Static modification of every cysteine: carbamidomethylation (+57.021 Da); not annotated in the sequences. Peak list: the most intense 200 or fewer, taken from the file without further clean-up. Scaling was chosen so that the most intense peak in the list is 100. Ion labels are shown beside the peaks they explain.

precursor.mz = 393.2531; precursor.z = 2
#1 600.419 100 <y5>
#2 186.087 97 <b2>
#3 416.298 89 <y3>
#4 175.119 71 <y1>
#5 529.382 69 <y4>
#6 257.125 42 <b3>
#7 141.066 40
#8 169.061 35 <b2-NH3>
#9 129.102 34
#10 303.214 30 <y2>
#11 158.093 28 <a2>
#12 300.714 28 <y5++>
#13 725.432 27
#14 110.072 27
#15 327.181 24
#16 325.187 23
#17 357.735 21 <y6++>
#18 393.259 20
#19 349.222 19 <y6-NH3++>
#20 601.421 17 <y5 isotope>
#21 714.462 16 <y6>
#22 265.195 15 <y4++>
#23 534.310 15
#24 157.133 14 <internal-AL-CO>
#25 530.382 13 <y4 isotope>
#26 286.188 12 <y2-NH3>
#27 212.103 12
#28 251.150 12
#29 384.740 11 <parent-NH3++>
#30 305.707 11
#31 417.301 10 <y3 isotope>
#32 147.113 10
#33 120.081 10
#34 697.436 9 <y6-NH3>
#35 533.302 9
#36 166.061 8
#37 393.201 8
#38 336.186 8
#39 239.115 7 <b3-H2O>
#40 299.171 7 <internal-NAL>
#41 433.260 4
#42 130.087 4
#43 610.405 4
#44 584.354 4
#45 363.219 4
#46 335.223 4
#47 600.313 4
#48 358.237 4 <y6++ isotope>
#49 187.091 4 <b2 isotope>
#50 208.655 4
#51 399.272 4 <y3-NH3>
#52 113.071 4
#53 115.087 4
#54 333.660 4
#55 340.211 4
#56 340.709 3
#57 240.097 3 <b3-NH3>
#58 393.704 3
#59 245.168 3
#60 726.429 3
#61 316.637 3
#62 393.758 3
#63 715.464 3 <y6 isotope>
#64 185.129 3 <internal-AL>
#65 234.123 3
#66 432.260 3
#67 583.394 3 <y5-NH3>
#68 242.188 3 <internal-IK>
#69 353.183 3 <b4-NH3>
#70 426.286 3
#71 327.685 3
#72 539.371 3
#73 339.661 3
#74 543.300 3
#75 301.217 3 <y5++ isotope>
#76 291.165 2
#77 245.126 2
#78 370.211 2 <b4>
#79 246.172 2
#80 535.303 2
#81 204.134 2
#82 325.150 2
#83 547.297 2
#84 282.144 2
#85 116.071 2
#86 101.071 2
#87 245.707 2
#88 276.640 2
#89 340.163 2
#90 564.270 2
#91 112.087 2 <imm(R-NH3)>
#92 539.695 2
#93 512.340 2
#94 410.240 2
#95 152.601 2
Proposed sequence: ANALIKR - 0.99
Modified residues: none; Formula: C34H64N12O9; Precursor error: -0.3 ppm; Protein match: Mitochondrial import receptor subunit TOM70 (TOMM70, O94826); Position in protein: 367-373; Organism: Homo sapiens; Stretches of unproven order: none

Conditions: The sample is from Homo sapiens. The sample: run type: fraction series; material: kidney cortex biopsy, pooled; fraction: gel slice 10. Protein digestion was performed with trypsin. Acquired on Q Exactive HF.